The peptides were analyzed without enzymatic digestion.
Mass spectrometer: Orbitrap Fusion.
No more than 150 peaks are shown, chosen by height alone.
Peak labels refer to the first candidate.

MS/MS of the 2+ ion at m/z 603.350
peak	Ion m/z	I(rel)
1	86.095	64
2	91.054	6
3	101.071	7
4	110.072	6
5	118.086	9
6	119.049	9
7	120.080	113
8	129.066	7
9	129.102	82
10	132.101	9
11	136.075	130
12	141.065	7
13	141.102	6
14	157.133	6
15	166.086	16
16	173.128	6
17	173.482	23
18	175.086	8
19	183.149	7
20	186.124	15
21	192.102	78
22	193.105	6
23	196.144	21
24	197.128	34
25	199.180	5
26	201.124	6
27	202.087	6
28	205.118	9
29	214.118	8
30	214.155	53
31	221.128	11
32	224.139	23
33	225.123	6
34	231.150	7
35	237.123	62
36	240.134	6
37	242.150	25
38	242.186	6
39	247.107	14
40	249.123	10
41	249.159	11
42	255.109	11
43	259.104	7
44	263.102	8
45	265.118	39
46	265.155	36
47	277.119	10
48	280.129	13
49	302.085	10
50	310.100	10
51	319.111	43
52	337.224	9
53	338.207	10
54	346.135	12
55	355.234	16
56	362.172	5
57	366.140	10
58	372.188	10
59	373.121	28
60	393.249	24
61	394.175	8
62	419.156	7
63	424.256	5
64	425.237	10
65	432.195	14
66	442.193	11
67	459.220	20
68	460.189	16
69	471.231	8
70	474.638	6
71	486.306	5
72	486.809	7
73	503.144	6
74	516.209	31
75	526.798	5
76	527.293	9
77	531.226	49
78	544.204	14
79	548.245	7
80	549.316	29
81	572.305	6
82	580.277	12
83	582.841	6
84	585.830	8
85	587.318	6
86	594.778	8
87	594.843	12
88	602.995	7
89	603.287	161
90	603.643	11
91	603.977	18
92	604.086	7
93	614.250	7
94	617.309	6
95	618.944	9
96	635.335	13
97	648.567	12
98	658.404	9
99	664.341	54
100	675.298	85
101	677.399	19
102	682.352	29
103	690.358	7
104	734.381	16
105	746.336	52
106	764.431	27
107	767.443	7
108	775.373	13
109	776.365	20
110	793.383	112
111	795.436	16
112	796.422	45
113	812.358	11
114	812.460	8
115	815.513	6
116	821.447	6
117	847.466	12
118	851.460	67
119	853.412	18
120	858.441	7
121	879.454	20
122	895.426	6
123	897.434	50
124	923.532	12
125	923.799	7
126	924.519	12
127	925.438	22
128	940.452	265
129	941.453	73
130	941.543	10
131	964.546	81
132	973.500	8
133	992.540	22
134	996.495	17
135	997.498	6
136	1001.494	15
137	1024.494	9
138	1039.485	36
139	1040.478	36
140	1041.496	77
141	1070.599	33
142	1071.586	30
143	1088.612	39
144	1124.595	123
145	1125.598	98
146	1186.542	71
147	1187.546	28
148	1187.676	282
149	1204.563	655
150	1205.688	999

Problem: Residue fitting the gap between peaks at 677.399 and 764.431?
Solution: Gap of 87.032 observed, consistent with residue mass 87.032 for serine (S).

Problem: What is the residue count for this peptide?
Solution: Length: 11 residues.

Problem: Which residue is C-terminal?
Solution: That is valine (V).

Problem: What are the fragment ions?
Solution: y(1) = 118.086; y(2) = 265.155; y(3) = 393.249; y(6) = 677.399; y(7) = 764.431; y(8) = 851.460; y(9) = 964.546; b(2) = 242.150; b(3) = 355.234; b(9) = 941.543; b(10) = 1088.612; b(2)-H2O = 224.139; b(2)-NH3 = 225.123; b(3)-H2O = 337.224; b(3)-NH3 = 338.207; b(4)-H2O = 424.256; b(4)-NH3 = 425.237; b(7)-H2O = 682.352; b(8)-H2O = 795.436; b(8)-NH3 = 796.422; b(9)-H2O = 923.532; b(9)-NH3 = 924.519; b(10)-H2O = 1070.599; b(10)-NH3 = 1071.586; a(1) = 101.071; a(2) = 214.155; prec = 1205.688; immonium L/I = 86.095; immonium F = 120.080

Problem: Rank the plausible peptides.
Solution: QLLSSGNLKFV (prob. 99%)
Probably mixed in: YTFEDRINF, charge 2, m/z 602.79; its peaks: y(1) = 166.086; b(2) = 265.118; y(2) = 280.129; y(4) = 549.316; y(5) = 664.341; y(6) = 793.383; b(6) = 812.358; b(7) = 925.438; y(7) = 940.452; b(8) = 1039.485; y(8) = 1041.496